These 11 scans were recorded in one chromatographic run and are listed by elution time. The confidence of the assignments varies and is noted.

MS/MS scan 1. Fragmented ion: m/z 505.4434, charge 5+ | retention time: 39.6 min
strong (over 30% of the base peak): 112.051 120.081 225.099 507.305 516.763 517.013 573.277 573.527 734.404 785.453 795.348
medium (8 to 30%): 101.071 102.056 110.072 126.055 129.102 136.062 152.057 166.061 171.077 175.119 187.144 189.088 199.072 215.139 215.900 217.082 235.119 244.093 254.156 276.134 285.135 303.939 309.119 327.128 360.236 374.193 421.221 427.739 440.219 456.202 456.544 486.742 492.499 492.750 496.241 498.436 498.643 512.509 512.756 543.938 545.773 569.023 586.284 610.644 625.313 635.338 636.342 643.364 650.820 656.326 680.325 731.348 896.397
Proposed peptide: ESQDPHSIHDKELQDQEFGKR, very high
PTMs: none
Matched intensity: 25%
Cleavages seen: 11 of 20
Protein match: 182 kDa tankyrase-1-binding protein (Tnks1bp1, P58871)
Species: Mus musculus
Fragment assignments:
175.119 y1+
360.236 y3+
507.305 y4+
254.156 y4++
636.342 y5+
440.219 y7++
374.193 y9+++
625.313 y10++
543.938 y13+++
610.644 y15+++
656.326 y16+++
217.082 b2+
199.072 b2-H2O+
327.128 b3-H2O+
102.056 a1+
189.088 a2+
101.071 imm. Q
110.072 imm. H
120.081 imm. F

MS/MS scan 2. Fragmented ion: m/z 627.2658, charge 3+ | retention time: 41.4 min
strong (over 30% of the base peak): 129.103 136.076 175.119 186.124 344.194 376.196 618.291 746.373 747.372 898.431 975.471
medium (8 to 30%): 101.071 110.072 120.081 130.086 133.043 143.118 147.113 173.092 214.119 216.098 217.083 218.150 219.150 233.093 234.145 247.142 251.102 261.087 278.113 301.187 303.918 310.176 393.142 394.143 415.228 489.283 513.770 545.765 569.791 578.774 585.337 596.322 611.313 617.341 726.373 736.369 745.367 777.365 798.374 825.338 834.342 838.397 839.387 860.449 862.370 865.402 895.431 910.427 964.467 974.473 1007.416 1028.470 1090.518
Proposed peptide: NVENHYC[Carbamidomethyl]DAC[Carbamidomethyl]QLSNR, high
PTMs: carbamidomethylation on C7 and carbamidomethylation on C10
Matched intensity: 25%
Cleavages seen: 6 of 14
Protein match: Peptide-N(4)-(N-acetyl-beta-glucosaminyl)asparagine amidase (Ngly1, Q9JI78)
Species: Mus musculus
Fragment assignments:
175.119 y1+
376.196 y3+
489.283 y4+
617.341 y5+
777.365 y6+
214.119 b2+
825.338 y13-NH3++
186.124 a2+
101.071 imm. Q
110.072 imm. H
133.043 imm. C(cam)
136.076 imm. Y

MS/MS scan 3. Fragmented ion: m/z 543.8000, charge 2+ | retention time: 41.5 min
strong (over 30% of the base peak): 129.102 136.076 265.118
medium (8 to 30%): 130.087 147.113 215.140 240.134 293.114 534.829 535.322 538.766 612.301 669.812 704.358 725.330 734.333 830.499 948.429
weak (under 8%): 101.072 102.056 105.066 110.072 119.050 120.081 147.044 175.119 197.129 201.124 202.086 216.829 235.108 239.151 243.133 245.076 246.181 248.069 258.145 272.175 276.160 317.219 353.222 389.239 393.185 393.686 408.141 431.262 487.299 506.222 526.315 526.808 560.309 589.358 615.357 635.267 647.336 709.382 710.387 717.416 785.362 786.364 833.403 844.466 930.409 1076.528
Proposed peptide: ELTQQALQR, high
PTMs: none
Matched intensity: 7%
Cleavages seen: 4 of 8
Protein match: Partitioning defective 3 homolog B (Pard3b, Q9CSB4)
Species: Mus musculus
Fragment assignments:
175.119 y1+
487.299 y4+
615.357 y5+
844.466 y7+
243.133 b2+
102.056 a1+
215.140 a2+
101.072 imm. Q

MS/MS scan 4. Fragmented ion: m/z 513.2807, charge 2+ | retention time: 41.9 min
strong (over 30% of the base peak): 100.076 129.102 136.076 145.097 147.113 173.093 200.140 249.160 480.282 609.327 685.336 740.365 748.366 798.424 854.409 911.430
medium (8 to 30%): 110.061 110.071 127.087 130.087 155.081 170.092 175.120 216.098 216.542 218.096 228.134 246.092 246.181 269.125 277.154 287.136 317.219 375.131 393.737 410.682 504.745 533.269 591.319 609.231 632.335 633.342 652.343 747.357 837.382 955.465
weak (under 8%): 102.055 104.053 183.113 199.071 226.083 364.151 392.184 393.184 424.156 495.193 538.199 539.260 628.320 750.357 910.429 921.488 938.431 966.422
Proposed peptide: NILGNPNQR, very high
PTMs: none
Matched intensity: 20%
Cleavages seen: 5 of 8
Protein match: Sterile alpha motif domain-containing protein 9-like (Samd9l, Q69Z37)
Species: Mus musculus
Fragment assignments:
175.120 y1+
628.320 y5+
685.336 y6+
798.424 y7+
228.134 b2+
609.327 b6+
591.319 b6-H2O+
200.140 a2+
Probably mixed in: ATNMEYAVK/2 at m/z 513.75, with y1+ 147.113, b2+ 173.093, y2+ 246.181, b3+ 287.136, y3+ 317.219, y4+ 480.282, y6+ 740.365, y7+ 854.409

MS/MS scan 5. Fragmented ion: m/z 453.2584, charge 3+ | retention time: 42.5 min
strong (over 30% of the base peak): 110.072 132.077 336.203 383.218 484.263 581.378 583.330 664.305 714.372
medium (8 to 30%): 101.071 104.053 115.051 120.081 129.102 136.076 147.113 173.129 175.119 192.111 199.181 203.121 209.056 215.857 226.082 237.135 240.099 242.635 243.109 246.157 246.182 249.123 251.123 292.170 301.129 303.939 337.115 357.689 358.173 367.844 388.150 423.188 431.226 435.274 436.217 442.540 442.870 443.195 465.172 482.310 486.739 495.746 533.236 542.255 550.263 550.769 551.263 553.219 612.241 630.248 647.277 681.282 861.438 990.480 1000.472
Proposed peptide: KGSYNNIVVHVK, very high
PTMs: none
Matched intensity: 26%
Cleavages seen: 7 of 11
Protein match: Laminin subunit alpha-2 (Lama2, Q60675)
Species: Mus musculus
Fragment assignments:
147.113 y1+
246.182 y2+
482.310 y4+
581.378 y5+
436.217 b4+
550.263 b5+
664.305 b6+
129.102 y1-H2O+
533.236 b5-NH3+
647.277 b6-NH3+
336.203 internal VVH
435.274 internal VVHV
110.072 imm. H
136.076 imm. Y

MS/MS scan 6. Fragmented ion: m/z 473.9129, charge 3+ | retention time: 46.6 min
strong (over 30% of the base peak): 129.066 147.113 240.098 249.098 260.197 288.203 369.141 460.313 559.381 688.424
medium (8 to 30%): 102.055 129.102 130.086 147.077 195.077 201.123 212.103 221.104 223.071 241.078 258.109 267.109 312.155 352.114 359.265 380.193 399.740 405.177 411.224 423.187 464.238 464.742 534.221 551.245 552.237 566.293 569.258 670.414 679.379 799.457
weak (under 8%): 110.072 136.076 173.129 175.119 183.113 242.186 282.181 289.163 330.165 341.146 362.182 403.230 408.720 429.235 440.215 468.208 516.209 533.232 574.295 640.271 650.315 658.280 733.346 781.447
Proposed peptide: RSSVSGISLEDNR, moderate
Fragment assignments:
175.119 y1+
289.163 y2+
533.232 y4+
733.346 y6+
574.295 b6+
516.209 y4-NH3+
102.055 imm. E

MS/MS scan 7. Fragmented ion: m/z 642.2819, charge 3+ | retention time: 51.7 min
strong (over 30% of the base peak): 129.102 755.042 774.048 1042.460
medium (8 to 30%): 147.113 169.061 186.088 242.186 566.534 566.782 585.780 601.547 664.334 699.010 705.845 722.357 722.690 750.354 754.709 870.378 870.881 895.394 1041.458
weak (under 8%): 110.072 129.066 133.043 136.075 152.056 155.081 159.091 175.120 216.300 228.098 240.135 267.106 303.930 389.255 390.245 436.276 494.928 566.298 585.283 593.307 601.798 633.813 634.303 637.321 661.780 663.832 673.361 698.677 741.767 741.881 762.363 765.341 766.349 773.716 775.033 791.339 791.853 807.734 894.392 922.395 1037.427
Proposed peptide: GQGTVC[Carbamidomethyl]WVDC[Carbamidomethyl]GDAESRK, high
PTMs: carbamidomethylation on C6 and carbamidomethylation on C10
Matched intensity: 27%
Cleavages seen: 8 of 16
Protein match: Protein disulfide-isomerase A5 (Pdia5, Q921X9)
Species: Mus musculus
Fragment assignments:
147.113 y1+
390.245 y3+
762.363 y7+
922.395 y8+
1037.427 y9+
661.780 y11++
791.339 y13++
870.378 y15++
186.088 b2+
129.102 y1-H2O+
169.061 b2-NH3+
133.043 imm. C(cam)
159.091 imm. W
870.881 y15++ 13C
Probably mixed in: LKFEMTEQEK/2 at m/z 641.82, with b2+ 242.186, b3+ 389.255, y5+ 634.303, y6+ 765.341, y8+ 1041.458

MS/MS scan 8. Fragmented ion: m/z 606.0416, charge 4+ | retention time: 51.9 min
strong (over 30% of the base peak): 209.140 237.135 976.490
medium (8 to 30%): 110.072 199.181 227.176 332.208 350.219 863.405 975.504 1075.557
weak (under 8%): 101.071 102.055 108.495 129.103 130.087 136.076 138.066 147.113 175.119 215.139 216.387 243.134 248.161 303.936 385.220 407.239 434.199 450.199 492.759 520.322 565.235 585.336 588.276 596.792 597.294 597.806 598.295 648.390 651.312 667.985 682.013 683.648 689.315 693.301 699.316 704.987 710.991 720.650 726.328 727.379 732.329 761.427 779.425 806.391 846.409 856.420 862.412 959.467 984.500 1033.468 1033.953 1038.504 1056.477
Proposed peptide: LLEGEESRLESGM[Oxidation]QNM[Oxidation]SIHTK, high
PTMs: oxidation on M13 and oxidation on M16
Matched intensity: 19%
Cleavages seen: 7 of 20
Protein match: Keratin, type II cytoskeletal 8 (Krt8, P11679)
Species: Mus musculus
Fragment assignments:
147.113 y1+
248.161 y2+
385.220 y3+
585.336 y5+
846.409 y7+
1033.468 y18++
689.315 y18+++
732.329 y19+++
227.176 b2+
129.103 y1-H2O+
130.087 y1-NH3+
199.181 a2+
101.071 imm. Q
102.055 imm. E
110.072 imm. H
Probably mixed in: HVIGLQMGSNR/2 at m/z 606.32, with y1+ 175.119, b2+ 237.135, b3+ 350.219, b4+ 407.239, b5+ 520.322, b7+ 779.425, y9+ 975.504

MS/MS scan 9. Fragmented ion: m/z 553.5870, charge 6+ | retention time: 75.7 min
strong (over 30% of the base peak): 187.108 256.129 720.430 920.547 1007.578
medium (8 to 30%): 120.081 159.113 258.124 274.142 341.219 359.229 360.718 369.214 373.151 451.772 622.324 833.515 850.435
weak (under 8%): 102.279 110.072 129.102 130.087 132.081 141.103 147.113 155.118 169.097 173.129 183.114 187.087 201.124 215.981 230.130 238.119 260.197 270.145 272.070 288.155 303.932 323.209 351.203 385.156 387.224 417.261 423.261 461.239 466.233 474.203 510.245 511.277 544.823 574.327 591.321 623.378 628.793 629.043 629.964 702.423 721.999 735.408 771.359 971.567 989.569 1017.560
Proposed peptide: EC[Carbamidomethyl]LAPFSGGSFFEHEGRPLC[Carbamidomethyl]ENHFHAQR, low
Fragment assignments:
511.277 y4+
629.964 y15+++
721.999 y17+++
474.203 b4+
272.070 b2-H2O+
385.156 b3-H2O+
110.072 imm. H
120.081 imm. F
Probably mixed in: VSSLPTVYLK/2 at m/z 553.83, with y1+ 147.113, b2+ 187.108, y2+ 260.197, b3+ 274.142, b4+ 387.224, y3+ 423.261, y5+ 623.378, y6+ 720.430, y7+ 833.515, y8+ 920.547, y9+ 1007.578

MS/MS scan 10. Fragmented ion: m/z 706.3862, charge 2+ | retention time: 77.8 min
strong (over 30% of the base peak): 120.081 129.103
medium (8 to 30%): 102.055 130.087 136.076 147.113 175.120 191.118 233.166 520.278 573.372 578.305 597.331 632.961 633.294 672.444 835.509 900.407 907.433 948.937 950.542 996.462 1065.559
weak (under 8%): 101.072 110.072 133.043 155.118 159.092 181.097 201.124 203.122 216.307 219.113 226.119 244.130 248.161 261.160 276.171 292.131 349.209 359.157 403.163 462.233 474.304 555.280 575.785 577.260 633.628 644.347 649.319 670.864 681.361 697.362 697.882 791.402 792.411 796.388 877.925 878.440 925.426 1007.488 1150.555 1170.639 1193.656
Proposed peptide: AFKDDYVVSLVR, very high
PTMs: none
Matched intensity: 36%
Cleavages seen: 9 of 11
Protein match: Large ribosomal subunit protein mL39 (Mrpl39, Q9JKF7)
Species: Mus musculus
Fragment assignments:
175.120 y1+
474.304 y4+
573.372 y5+
672.444 y6+
835.509 y7+
950.542 y8+
1065.559 y9+
1193.656 y10+
597.331 y10++
670.864 y11++
219.113 b2+
462.233 b4+
577.260 b5+
1007.488 b9-H2O+
191.118 a2+
359.157 internal KDD
120.081 imm. F
136.076 imm. Y

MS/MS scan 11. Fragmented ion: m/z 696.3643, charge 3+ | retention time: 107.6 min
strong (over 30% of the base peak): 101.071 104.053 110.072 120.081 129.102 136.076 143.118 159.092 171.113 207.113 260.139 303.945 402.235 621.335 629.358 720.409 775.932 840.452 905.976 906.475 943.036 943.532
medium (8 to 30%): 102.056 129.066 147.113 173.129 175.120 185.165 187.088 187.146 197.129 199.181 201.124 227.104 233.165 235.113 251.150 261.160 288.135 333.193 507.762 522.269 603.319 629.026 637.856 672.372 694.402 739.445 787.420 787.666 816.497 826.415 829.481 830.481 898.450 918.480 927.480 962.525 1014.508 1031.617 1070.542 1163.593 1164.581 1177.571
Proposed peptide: SFQIALHIYPMNPELWK, high
PTMs: none
Matched intensity: 33%
Cleavages seen: 5 of 16
Protein match: Tetratricopeptide repeat protein 33 (Ttc33, Q9D6K7)
Species: Mus musculus
Fragment assignments:
147.113 y1+
333.193 y2+
672.372 y5+
1014.508 y8+
507.762 y8++
1177.571 y9+
129.102 y1-H2O+
918.480 y15-NH3++
207.113 a2+
101.071 imm. Q
102.056 imm. E
104.053 imm. M
110.072 imm. H
120.081 imm. F
136.076 imm. Y
159.092 imm. W

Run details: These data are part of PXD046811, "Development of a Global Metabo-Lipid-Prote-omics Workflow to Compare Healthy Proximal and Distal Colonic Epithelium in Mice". In terms of species, the sample is from Mus musculus. Experimental condition: genotype: wild type; health: healthy. The protein sample was treated with trypsin for digestion. Spectra were recorded on Q Exactive HF-X using HCD fragmentation.